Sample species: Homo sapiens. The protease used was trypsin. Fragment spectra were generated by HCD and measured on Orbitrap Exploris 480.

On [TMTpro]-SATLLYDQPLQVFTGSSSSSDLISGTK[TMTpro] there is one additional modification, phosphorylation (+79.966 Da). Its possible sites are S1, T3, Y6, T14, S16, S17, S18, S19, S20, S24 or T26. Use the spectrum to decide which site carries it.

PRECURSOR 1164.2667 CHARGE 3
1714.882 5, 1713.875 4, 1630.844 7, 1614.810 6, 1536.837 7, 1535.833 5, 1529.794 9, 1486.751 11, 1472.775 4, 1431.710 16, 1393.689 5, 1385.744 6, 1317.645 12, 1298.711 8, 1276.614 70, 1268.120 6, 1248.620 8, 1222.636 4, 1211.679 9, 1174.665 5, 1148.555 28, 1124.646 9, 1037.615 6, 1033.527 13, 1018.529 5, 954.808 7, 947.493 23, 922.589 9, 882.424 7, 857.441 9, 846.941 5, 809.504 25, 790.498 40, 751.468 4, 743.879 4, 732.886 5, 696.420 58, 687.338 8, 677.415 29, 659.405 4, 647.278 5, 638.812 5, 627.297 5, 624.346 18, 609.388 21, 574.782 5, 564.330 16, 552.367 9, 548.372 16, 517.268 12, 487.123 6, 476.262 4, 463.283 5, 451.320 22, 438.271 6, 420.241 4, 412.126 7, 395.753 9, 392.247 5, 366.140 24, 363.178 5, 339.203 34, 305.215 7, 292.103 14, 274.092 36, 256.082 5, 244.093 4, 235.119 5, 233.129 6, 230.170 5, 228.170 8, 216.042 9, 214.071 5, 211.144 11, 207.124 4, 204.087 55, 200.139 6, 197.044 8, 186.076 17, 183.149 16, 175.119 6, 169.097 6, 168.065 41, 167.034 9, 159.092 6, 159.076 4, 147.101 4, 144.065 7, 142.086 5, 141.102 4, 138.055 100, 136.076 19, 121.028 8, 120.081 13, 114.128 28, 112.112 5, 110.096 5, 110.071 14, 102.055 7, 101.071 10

Y6 fits b3 at 564.330, b4 at 677.415 and b5 at 790.498; the alternative, T3, fails to. With the modification on Y6 there is a fit to b3 at 564.330, b4 at 677.415 and b5 at 790.498; with it on S1 there is not. b6 at 1033.527, b7 at 1148.555 and b8 at 1276.614 will fit Y6 but will not fit T14. The modification is assigned to Y6: [TMTpro]-SATLLY[Phospho]DQPLQVFTGSSSSSDLISGTK[TMTpro].

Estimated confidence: 99%
Marked peaks: immonium Q 101.071 | immonium F 120.081 | immonium Y 136.076 | immonium Y(ph) 216.042 | tag ion 305.215 | internal-QPL 339.203 | b1 392.247 | internal-PLQV 438.271 | y1 451.320 | b2 463.283 | internal-Y[Phospho]DQ 487.123 | y2 552.367 | b3 564.330 | y3 609.388 | b4-H2O 659.405 | b4 677.415 | y4 696.420 | b5 790.498 | y5 809.504 | y6 922.589 | b6 1033.527 | y7 1037.615 | y8 1124.646 | b7 1148.555 | y9 1211.679 | a8 1248.620 | b8 1276.614 | y10 1298.711 | y11 1385.744 | y12 1472.775 | b10 1486.751 | y13 1529.794 | b11 1614.810 | y14 1630.844 | b12 1713.875 | b12 isotope 1714.882